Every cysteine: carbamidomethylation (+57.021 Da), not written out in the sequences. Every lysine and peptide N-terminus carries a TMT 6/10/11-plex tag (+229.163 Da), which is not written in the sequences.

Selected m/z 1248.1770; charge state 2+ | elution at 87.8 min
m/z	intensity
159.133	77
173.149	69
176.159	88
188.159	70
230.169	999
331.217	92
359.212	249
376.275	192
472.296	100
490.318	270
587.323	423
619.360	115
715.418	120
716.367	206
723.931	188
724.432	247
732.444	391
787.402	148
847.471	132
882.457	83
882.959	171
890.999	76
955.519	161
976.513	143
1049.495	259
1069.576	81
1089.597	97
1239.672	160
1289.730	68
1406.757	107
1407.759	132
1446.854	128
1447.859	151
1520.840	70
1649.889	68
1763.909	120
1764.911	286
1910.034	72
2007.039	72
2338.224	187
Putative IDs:
1. ELDEAFDKIEDLENK	0.99
Elemental formula: C102[13C]12H182N21[15N]3O37 | Mass error: -0.7 ppm | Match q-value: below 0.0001 | Source protein: Myosin heavy chain, non-muscle (zip, Q99323) | Residues: 1575-1589 | Species: Drosophila melanogaster | Neutral mass: 2494.339 Da
Peak labels: 230.17 [whole tag], 331.22 [a1], 359.21 [b1], 376.28 [y1], 472.30 [b2], 490.32 [y2], 587.32 [b3], 619.36 [y3], 715.42 [y4-NH3], 716.37 [b4], 723.93 [y8²⁺], 724.43 [y8²⁺ M+1], 732.44 [y4], 787.40 [b5], 847.47 [y5], 882.46 [b11²⁺], 882.96 [b11²⁺ M+1], 976.51 [y6], 1049.50 [b7], 1089.60 [y7], 1239.67 [prec-NH3²⁺], 1406.76 [b8], 1407.76 [b8 M+1], 1446.85 [y8], 1447.86 [y8 M+1], 1763.91 [b11], 2007.04 [y13-NH3]

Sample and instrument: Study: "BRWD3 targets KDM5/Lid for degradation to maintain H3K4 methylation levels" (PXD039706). Sample organism: Drosophila melanogaster. The sample: material: embryos; time: 18-24 h after egg laying; extract: anti-HA immunoprecipitation; mixed conditions: BRWD3-HA IP and Oregon-R control IP, 3 replicates each. Protein digestion was performed with trypsin. The peptide ions were fragmented by HCD; the mass spectrometer was Orbitrap Fusion.